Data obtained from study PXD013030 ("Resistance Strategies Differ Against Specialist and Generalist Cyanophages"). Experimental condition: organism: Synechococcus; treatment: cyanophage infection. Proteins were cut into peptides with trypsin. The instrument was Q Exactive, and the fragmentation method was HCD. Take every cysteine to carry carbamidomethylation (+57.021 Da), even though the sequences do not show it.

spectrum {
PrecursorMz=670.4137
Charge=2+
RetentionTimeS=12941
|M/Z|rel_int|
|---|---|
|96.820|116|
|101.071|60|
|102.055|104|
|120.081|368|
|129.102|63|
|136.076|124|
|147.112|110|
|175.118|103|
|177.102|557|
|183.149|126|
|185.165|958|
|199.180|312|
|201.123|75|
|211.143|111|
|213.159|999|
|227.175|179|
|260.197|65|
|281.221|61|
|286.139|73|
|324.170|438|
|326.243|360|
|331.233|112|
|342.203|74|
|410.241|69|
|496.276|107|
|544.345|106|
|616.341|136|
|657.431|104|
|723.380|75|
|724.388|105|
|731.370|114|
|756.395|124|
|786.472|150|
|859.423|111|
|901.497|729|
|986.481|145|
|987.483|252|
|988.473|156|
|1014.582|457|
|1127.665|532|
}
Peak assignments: 147.11 = y1 +K; 260.20 = y2 +L; 331.23 = y3 +A; 544.35 = y5 +NV; 657.43 = y6 +L; 786.47 = y7 +E; 901.50 = y8 +D; 1014.58 = y9 +L; 1127.67 = y10 +L; 213.16 = b2 +LV; 326.24 = b3 +L; 129.10 = y1-H2O; 185.17 = a2; 199.18 = int LL-CO; 227.18 = int LL; 342.20 = int LLD; 102.06 = imm E
Rank 1: LVLLDELNVALK
Reliability: firm, 99%
Not ruled out: -
Mods: none | Formula: C62H110N14O18 | Monoisotopic mass: 1338.8123 Da | Backbone bonds with an ion: 9 of 11 | Neutral mass: 1338.813 Da | Residues the ladder does not order: L1-V2, N8-V9
Probable second peptide in the scan: VGEPLPLAQLEQDGAELAR, charge 3, m/z 669.36; its peaks: 175.12 = y1; 286.14 = b3; 496.28 = b5; 616.34 = y6; 731.37 = y7; 859.42 = y8; 988.47 = y9